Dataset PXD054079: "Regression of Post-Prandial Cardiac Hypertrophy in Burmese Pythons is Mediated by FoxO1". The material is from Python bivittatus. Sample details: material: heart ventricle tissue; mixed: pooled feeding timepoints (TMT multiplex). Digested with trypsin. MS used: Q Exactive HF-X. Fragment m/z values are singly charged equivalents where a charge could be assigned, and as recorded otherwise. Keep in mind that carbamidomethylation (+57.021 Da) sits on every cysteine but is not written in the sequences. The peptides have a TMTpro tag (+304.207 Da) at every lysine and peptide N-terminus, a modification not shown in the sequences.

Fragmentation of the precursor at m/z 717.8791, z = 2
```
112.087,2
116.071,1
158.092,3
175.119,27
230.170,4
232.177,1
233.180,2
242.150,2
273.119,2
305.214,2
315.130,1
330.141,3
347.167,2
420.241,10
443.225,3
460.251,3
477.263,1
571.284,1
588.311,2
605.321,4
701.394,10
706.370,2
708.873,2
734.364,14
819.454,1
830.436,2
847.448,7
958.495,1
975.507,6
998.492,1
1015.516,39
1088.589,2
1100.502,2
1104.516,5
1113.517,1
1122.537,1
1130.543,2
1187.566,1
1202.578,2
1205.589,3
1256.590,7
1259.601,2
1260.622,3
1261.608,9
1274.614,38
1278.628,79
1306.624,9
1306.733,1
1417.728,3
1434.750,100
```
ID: DGQELQLGDR
Assignment confidence: high
Modified residues: only the fixed ones
Molecular formula: C53[13C]7H100N16[15N]2O22
Precursor mass error: +0.1 ppm
Matched intensity: 58%
Cleavages seen: 8 of 9
From protein: Titin (TTN, A0A9F5I8Y1)
Species: Python bivittatus
Precursor neutral mass: 1433.744 Da
Identified fragments: 112.087 -> imm(R-NH3) | 158.092 -> y(1)-NH3 | 175.119 -> y(1) | 273.119 -> y(2)-NH3 | 305.214 -> cleaved tag | 315.130 -> int(GQE) | 330.141 -> y(3)-NH3 | 347.167 -> y(3) | 420.241 -> b(1) | 443.225 -> y(4)-NH3 | 460.251 -> y(4) | 477.263 -> b(2) | 571.284 -> y(5)-NH3 | 588.311 -> y(5) | 605.321 -> b(3) | 701.394 -> y(6) | 706.370 -> a(4) | 708.873 -> parent-H2O 2+ | 734.364 -> b(4) | 819.454 -> a(5) | 830.436 -> y(7) | 847.448 -> b(5) | 958.495 -> y(8) | 975.507 -> b(6) | 998.492 -> y(9)-NH3 | 1015.516 -> y(9) | 1088.589 -> b(7) | 1434.750 -> parent